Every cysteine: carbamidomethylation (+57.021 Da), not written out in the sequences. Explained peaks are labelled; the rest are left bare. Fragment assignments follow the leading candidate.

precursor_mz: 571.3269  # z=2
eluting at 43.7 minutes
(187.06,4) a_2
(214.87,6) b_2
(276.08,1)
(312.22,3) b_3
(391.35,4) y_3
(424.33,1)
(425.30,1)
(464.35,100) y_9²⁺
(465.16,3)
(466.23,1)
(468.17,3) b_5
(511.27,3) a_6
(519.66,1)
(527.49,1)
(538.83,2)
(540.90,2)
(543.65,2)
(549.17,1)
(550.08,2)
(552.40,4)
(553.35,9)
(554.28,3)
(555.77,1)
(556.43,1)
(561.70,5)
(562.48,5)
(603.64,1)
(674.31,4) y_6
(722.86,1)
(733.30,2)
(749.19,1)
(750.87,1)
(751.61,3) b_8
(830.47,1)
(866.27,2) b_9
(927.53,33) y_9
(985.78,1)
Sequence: TLPGVAVLDEK
Confidence: 0.99
Modified residues: none
Molecular formula: C51H88N12O17
Error: +0.2 ppm
Explained intensity: 75%
Backbone bonds with an ion: 5 of 10
Neutral mass: 1140.639 Da
Order taken from the database: T1-L2, G4-V5, A6-L8, E10-K11

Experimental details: The sample was prepared from Trypanosoma brucei. Proteins were cut into peptides with trypsin. Spectra from LTQ Orbitrap, fragmentation method CID. Fragment tolerance: 0.5 m/z.